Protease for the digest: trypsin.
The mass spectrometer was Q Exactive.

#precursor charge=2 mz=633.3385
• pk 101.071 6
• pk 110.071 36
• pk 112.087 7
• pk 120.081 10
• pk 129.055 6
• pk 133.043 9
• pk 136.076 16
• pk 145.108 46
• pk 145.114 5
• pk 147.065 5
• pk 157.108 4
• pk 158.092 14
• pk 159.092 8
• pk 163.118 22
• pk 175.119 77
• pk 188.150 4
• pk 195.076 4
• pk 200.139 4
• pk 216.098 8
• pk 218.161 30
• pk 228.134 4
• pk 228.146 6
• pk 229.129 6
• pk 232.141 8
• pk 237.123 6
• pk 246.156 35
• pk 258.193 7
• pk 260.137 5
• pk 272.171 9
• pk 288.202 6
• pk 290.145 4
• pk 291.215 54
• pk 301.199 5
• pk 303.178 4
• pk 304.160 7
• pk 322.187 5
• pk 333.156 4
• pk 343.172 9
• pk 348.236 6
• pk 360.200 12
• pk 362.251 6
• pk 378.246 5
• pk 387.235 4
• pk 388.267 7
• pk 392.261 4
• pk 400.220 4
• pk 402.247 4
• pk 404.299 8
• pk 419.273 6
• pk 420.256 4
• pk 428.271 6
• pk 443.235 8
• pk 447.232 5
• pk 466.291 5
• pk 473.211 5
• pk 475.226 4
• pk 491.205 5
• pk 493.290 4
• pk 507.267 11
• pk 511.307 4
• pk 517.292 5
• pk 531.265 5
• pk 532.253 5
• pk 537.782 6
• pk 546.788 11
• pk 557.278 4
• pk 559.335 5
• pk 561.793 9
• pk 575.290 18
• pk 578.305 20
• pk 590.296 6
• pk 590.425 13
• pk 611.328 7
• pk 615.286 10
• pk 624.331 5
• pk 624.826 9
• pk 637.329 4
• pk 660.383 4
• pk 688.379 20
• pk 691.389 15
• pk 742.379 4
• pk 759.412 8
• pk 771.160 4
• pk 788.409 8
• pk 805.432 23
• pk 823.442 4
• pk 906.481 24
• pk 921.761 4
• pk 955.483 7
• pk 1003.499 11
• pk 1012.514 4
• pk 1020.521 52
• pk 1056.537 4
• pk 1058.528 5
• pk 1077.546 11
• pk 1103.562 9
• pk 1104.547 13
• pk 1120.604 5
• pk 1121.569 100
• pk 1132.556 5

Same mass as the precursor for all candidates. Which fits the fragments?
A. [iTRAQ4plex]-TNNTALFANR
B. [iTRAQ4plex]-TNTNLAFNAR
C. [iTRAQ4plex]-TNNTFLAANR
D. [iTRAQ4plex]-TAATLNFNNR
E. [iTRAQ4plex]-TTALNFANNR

B
The matched b and y ions number 9 for A, 12 for B, 7 for C, 3 for D and 3 for E.

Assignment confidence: 99%
Fragment matches: 175.119 -> y1, 1020.521 -> b8, 145.108 -> tag ion, 246.156 -> b1, 218.161 -> a1, 906.481 -> b7, 805.432 -> y7, 578.305 -> y5, 688.379 -> b5, 575.290 -> b4, 691.389 -> y6, 158.092 -> y1-NH3, 360.200 -> b2, 507.267 -> y4, 1003.499 -> b8-NH3, 120.081 -> F immonium, 343.172 -> b2-NH3, 624.826 -> prec-NH3++, 443.235 -> b3-H2O, 759.412 -> b6, 788.409 -> y7-NH3, 112.087 -> R-NH3 immonium, 229.129 -> y2-NH3, 228.146 -> y2-H2O, 624.331 -> prec-H2O++, 333.156 -> int(AFN), 660.383 -> a5, 557.278 -> b4-H2O, 400.220 -> int(TNLA), 742.379 -> b6-NH3, 157.108 -> y1-H2O